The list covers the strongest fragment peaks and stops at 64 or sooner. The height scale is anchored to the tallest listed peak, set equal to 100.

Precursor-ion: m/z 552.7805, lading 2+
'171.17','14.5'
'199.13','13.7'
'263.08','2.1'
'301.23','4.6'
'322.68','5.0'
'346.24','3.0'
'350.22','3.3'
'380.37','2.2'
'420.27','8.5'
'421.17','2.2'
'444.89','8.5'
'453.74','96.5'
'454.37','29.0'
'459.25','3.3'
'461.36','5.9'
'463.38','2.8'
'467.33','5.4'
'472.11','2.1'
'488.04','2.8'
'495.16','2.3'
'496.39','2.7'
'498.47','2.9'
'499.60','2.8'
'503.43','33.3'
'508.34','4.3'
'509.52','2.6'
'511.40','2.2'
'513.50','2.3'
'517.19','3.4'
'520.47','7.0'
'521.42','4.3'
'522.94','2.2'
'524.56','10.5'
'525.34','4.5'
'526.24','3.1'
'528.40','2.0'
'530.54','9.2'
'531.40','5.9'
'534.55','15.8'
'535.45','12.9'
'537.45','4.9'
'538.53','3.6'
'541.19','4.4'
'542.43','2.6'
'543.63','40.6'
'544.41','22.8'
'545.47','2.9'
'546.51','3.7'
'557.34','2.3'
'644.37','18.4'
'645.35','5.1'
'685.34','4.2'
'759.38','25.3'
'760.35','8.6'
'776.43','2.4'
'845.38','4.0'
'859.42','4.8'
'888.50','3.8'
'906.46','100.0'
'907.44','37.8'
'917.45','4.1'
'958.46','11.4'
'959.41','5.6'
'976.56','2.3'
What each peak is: y3 +C[Carbamidomethyl]LK (420.27), y4 +H (557.34), y5 +S (644.37), y5 2+ (322.68), y6 +D (759.38), y7 +F (906.46), y7 2+ (453.74), y8 2+ +V (503.43), b2 +VV (199.13), b3 +F (346.24), b4 +D (461.36), b6 +SH (685.34), b7 +C[Carbamidomethyl] (845.38), b8 +L (958.46), y7-H2O (888.50), y7-H2O 2+ (444.89), a2 (171.17), parent-H2O 2+ (543.63), y3 M+1 (421.17), y5 M+1 (645.35), y6 M+1 (760.35), y7 M+1 (907.44), b8 M+1 (959.41)
Sequences that fit:
1. VVFDSHC[Carbamidomethyl]LK [near certain]
Modifications: carbamidomethylation on C7 | Formula: C49H77N13O14S | Calculated mass: 1103.5434 Da | Precursor error: +2.8 ppm | Matched intensity: 68% | Order not fixed by the main ion series: none

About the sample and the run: Conditions of this sample: run type: standard; material: synthetic tryptic peptide pool. Tandem mass spectra were obtained on Orbitrap Fusion ETD by means of CID fragmentation. The fragment scans are low resolution (about ±0.5 m/z). These are synthetic peptides, not a digest.